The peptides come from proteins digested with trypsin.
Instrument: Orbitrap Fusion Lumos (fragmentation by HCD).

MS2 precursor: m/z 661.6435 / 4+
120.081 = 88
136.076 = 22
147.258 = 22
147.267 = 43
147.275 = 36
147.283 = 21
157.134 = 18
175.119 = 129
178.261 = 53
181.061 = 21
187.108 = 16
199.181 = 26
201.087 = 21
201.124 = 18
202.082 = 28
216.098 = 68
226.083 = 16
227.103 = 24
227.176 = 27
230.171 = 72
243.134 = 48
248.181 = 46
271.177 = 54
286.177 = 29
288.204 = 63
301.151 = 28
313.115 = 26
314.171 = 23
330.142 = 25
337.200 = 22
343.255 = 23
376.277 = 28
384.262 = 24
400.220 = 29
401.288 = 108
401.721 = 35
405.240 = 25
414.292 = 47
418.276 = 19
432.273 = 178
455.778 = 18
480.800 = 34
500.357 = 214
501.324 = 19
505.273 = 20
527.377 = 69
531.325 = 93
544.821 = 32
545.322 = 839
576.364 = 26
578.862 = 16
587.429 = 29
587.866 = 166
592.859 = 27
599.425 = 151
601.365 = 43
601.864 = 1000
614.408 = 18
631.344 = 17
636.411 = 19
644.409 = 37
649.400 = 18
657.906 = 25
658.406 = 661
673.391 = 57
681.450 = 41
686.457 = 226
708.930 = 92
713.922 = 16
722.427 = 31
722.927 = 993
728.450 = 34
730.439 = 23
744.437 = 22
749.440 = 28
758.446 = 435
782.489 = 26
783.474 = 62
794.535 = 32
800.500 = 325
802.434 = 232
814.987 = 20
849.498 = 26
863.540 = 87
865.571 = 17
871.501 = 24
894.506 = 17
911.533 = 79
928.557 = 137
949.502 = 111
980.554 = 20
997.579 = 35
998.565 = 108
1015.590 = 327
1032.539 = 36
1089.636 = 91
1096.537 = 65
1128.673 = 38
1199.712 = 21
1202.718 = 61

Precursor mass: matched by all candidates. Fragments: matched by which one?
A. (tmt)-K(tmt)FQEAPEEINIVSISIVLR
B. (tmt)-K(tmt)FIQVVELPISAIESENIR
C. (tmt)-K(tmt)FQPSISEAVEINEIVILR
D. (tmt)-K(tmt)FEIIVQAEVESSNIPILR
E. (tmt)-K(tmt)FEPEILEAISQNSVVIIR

Answer: E

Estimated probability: 0.99
Peak annotations: {"120.08": "imm(F)", "175.12": "y1", "187.11": "int SV", "199.18": "int IL-28", "201.09": "int EA", "201.12": "int IS", "202.08": "int NS", "216.10": "int SQ", "227.10": "int EP", "227.18": "int IL", "230.17": "cleaved tag", "243.13": "int EI", "271.18": "y2-17", "286.18": "int SVV", "288.20": "y2", "301.15": "int NSV", "314.17": "int LEA", "330.14": "int SQN", "384.26": "y3-17", "400.22": "int AISQ", "401.29": "y3", "432.27": "b3^2", "455.78": "y8-18^2", "480.80": "b4^2", "500.36": "y4", "545.32": "b5^2", "587.43": "b1", "592.86": "b6-18^2", "599.43": "y5", "601.86": "b6^2", "649.40": "b7-18^2", "658.41": "b7^2", "686.46": "y6", "713.92": "b8-18^2", "722.93": "b8^2", "749.44": "b9-18^2", "758.45": "b9^2", "782.49": "y7-18", "783.47": "y7-17", "800.50": "y7", "814.99": "b10^2", "849.50": "b11-18^2", "863.54": "b3", "911.53": "y8-17", "928.56": "y8", "997.58": "y9-18", "998.57": "y9-17", "1015.59": "y9", "1089.64": "b5", "1128.67": "y10", "1199.71": "y11", "1202.72": "b6"}